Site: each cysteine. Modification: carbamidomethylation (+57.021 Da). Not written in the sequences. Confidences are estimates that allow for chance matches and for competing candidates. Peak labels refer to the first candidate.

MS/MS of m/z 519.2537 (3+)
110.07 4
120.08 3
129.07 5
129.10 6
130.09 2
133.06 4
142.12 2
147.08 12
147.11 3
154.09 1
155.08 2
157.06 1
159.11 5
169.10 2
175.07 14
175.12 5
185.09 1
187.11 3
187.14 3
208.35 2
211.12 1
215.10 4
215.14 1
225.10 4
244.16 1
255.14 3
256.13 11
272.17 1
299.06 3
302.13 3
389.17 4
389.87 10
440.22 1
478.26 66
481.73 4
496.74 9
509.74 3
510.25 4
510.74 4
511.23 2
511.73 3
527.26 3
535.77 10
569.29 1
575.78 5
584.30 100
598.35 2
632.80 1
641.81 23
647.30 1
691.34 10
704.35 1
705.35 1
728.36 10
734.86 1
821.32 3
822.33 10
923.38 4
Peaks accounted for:
m/z 129.07: internal GA
m/z 147.08: a2
m/z 157.06: b2-H2O
m/z 159.11: internal SV-CO
m/z 169.10: internal SV-H2O
m/z 175.07: b2
m/z 175.12: y1
m/z 185.09: internal PS
m/z 187.11: internal SV
m/z 215.10: internal VD
m/z 255.14: y2-NH3
m/z 256.13: b3-H2O
m/z 272.17: y2
m/z 302.13: internal SVD
m/z 389.17: b4
m/z 478.26: y10++
m/z 527.26: y6-NH3
m/z 535.77: y11++
m/z 575.78: y12-NH3++
m/z 584.30: y12++
m/z 641.81: y13++
m/z 691.34: y14++
m/z 728.36: y8
m/z 734.86: y15++
Sequence: SSVDPDARPSGAGSPR
Probability correct: 0.99
Alternative assignments: none in contention
Chemical formula: C62H102N22O25
Precursor error: +0.4 ppm
Share of listed intensity explained: 74%
Bonds covered: 9 of 15
Source protein: FHA domain-containing protein (RAM_00285, A0A9R0NQ35)
Position in protein: 119-134
Residues whose order the peaks leave open: A7-R8, P9-S14

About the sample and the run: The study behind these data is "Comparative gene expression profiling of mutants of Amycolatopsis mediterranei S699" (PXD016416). The sample under study is from Amycolatopsis mediterranei S699. The enzyme used for digestion was trypsin. Instrument | Q Exactive.